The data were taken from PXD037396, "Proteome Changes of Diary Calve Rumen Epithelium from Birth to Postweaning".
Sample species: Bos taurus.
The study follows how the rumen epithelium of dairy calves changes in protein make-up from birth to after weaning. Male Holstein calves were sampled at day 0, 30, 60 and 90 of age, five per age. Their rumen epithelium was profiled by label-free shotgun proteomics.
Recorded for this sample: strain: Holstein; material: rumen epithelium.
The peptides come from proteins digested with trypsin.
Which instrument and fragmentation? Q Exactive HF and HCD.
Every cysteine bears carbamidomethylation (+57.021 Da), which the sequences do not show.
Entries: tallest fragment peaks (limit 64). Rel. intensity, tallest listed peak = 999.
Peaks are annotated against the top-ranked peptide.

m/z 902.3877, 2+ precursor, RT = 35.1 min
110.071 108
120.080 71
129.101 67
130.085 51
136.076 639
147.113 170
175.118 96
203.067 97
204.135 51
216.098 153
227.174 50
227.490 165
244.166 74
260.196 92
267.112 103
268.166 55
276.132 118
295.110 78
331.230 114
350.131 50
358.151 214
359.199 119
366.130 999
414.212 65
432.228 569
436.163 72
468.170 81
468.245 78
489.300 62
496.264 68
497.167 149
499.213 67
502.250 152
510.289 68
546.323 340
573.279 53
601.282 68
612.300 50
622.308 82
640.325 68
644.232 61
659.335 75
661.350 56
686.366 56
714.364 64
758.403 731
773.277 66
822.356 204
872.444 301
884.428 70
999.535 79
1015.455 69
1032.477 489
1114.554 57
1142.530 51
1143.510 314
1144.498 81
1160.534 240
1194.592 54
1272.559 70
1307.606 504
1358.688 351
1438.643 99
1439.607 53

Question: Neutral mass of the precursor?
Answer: The value is 1802.761 Da, the product of (m/z − 1.00728) and 2.

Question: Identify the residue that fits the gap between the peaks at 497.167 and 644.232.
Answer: Subtraction gives 147.065, which matches the residue mass of phenylalanine (F) (147.068).

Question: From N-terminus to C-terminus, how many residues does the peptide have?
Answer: 16 amino acid residues.

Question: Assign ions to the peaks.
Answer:
147.113 → y1 +K
260.196 → y2 +L
331.230 → y3 +A
489.300 → y5 +SA
546.323 → y6 +G
661.350 → y7 +D
758.403 → y8 +P
872.444 → y9 +N
1032.477 → y10 +C
1160.534 → y11 +Q
1307.606 → y12 +F
1438.643 → y13 +M
203.067 → b2 +SD
366.130 → b3 +Y
497.167 → b4 +M
644.232 → b5 +F
129.101 → y1-18
130.085 → y1-17
1015.455 → y10-17
1142.530 → y11-18
1143.510 → y11-17
216.098 → internal GSA
276.132 → internal FQ
295.110 → internal YM
436.163 → internal FQC
499.213 → internal PDGSAA
120.080 → Imm-F
136.076 → Imm-Y

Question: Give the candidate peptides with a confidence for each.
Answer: SDYMFQCNPDGSAALK [99%]

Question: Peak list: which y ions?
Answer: y1, y2, y3, y5, y6, y7, y8, y9, y10, y11, y12 and y13.